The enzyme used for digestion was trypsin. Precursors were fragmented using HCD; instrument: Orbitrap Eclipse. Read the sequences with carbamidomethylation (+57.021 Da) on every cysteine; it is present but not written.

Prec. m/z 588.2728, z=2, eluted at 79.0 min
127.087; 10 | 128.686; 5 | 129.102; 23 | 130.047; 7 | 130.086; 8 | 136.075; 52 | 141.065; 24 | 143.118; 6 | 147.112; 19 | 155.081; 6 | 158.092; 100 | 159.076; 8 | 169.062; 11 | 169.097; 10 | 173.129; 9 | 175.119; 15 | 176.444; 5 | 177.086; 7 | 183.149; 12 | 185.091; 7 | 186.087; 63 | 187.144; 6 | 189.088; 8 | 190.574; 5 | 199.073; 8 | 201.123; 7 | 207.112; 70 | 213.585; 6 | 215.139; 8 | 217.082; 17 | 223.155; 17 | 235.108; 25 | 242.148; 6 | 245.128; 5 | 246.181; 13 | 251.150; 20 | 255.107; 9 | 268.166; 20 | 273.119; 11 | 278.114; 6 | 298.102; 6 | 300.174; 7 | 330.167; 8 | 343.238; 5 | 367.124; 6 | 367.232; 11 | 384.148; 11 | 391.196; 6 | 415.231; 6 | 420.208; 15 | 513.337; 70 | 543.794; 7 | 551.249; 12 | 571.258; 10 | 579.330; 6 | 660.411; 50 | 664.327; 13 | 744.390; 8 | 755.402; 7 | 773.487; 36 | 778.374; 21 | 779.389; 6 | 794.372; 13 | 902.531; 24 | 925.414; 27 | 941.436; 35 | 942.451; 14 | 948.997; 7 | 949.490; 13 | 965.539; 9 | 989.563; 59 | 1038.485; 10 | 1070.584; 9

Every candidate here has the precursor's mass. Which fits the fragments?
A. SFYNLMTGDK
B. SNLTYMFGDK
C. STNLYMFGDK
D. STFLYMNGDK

SFYNLMTGDK, labeled A. How many b and y ions match? 7 for A, 1 for B, 2 for C and 2 for D.

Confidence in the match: firm, 99%
Peaks accounted for: 147.11 is y1; 420.21 is y4; 551.25 is y5; 664.33 is y6; 778.37 is y7; 941.44 is y8; 235.11 is b2; 129.10 is y1-H2O; 130.09 is y1-NH3; 207.11 is a2; 391.20 is int. YNL; 136.08 is Imm-Y
Likely interfering peptide: NASELFPAVVK (2+, m/z 587.83): 186.09 is b2; 246.18 is y2; 273.12 is b3; 513.34 is y5; 660.41 is y6; 773.49 is y7; 902.53 is y8; 989.56 is y9